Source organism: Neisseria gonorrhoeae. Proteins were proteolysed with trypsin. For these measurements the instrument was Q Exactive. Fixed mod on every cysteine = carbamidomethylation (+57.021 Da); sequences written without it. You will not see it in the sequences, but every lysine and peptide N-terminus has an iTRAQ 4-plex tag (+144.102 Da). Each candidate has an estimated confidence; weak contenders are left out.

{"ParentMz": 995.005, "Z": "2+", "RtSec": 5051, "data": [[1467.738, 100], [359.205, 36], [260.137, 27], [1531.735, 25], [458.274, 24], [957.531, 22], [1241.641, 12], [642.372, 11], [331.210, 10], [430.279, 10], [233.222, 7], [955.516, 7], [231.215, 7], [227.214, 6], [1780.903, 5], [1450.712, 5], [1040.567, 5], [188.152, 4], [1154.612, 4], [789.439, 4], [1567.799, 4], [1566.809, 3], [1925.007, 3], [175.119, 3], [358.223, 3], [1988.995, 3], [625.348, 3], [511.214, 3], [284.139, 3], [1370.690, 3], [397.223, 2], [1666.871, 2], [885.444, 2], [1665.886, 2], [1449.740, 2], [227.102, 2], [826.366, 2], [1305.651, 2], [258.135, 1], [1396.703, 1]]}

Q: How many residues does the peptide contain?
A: It contains 16 residues.

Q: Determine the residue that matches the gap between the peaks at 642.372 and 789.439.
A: The gap equals 147.067 and corresponds to phenylalanine (F), which has a residue mass of 147.068.

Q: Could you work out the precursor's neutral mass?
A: With 1.00728 as the proton mass, (m/z − 1.00728) × 2 = 1987.995 Da.

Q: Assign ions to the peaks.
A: 175.12 y1 | 227.10 PE internal | 260.14 b1 | 284.14 PW internal | 331.21 a2 | 359.21 b2 | 397.22 PWL internal | 430.28 a3 | 458.27 b3 | 625.35 y5-NH3 | 642.37 y5 | 789.44 y6 | 885.44 b7 | 957.53 y8 | 1040.57 y9-CH4SO | 1154.61 y10-CH4SO | 1241.64 y11-CH4SO | 1305.65 y11 | 1370.69 y12-CH4SO | 1467.74 y13-CH4SO | 1531.74 y13 | 1566.81 y14-CH4SO | 1567.80 y14-CH4SO 13C | 1989.00 parent

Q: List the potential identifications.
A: DVVPESNM[Oxidation]PAFPWLAR - 99%